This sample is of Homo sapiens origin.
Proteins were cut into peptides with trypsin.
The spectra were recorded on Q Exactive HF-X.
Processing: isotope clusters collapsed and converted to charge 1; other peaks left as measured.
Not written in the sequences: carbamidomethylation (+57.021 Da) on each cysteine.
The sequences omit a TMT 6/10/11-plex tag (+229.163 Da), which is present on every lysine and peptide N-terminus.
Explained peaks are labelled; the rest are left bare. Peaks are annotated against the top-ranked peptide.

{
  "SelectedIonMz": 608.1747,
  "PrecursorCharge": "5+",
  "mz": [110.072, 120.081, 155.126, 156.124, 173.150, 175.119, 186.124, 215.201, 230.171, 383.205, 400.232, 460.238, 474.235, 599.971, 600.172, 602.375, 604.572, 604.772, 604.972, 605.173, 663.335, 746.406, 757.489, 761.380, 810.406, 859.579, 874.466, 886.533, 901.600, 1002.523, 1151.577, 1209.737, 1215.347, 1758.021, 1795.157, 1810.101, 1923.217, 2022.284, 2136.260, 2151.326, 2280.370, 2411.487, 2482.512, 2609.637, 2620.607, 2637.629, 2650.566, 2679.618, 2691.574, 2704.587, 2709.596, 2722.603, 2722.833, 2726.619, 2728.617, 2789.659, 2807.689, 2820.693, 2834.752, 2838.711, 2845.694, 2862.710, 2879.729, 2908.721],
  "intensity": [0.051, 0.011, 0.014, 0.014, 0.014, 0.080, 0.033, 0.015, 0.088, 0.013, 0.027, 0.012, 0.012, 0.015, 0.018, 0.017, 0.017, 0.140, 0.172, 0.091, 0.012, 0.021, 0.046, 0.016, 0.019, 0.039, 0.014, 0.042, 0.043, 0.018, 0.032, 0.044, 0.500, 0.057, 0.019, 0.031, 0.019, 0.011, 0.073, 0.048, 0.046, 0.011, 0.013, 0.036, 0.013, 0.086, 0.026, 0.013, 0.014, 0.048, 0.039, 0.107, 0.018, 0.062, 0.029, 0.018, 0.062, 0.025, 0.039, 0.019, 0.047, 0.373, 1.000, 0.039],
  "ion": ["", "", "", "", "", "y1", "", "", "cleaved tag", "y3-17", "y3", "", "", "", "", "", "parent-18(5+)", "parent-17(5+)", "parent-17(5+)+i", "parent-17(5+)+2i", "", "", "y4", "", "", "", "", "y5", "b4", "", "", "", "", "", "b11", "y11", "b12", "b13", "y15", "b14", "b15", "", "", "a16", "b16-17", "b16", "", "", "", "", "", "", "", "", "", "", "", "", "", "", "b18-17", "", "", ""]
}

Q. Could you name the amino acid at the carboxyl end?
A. Arginine, written R.

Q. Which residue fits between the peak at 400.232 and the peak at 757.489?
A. Gap of 357.257 observed, consistent with residue mass 357.258 for lysine (K) with a TMT 6/10/11-plex tag.

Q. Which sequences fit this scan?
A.
1. SAKRPSAAPIKQVEEKPQR 99%